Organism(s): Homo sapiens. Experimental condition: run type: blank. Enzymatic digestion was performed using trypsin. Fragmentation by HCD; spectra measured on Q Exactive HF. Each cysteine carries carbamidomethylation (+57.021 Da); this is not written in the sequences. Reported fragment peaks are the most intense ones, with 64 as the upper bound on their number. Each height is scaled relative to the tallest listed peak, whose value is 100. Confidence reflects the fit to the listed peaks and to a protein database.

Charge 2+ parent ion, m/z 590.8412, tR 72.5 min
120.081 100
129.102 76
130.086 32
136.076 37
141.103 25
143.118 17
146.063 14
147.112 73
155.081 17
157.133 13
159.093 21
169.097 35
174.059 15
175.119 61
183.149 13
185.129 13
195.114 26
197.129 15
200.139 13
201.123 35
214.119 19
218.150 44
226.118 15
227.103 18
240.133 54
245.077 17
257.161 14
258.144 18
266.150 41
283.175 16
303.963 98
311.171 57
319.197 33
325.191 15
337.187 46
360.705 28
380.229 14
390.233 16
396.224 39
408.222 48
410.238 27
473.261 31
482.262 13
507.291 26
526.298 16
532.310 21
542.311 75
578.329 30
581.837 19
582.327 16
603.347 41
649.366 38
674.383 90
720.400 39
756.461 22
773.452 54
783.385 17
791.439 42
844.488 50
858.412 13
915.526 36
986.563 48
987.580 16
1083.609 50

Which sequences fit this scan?
PPAAAVAAAAATAK
Match confidence: secure

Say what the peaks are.
y1 at 147.11, y2 at 218.15, y3 at 319.20, y4 at 390.23, y6 at 532.31, y7 at 603.35, y8 at 674.38, y9 at 773.45, y10 at 844.49, y11 at 915.53, y12 at 986.56, y13 at 1083.61, y13^2+ at 542.31, b2 at 195.11, b3 at 266.15, b4 at 337.19, b5 at 408.22, b6 at 507.29, b7 at 578.33, b8 at 649.37, b9 at 720.40, b10 at 791.44, y1-H2O at 129.10, y1-NH3 at 130.09, y2-H2O at 200.14, y2-NH3 at 201.12, a5 at 380.23, prec-H2O^2+ at 581.84, prec-NH3^2+ at 582.33, int. PA-CO at 141.10, int. PA at 169.10, int. AAA at 214.12, int. PAA at 240.13, int. PAAA at 311.17, int. PAAAV at 410.24

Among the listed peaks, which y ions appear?
y1, y2, y3, y4, y6, y7, y8, y9, y10, y11, y12 and y13.

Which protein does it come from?
Poly(U)-binding-splicing factor PUF60 (PUF60, Q9UHX1), residues 319 to 332.

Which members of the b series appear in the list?
b2, b3, b4, b5, b6, b7, b8, b9 and b10.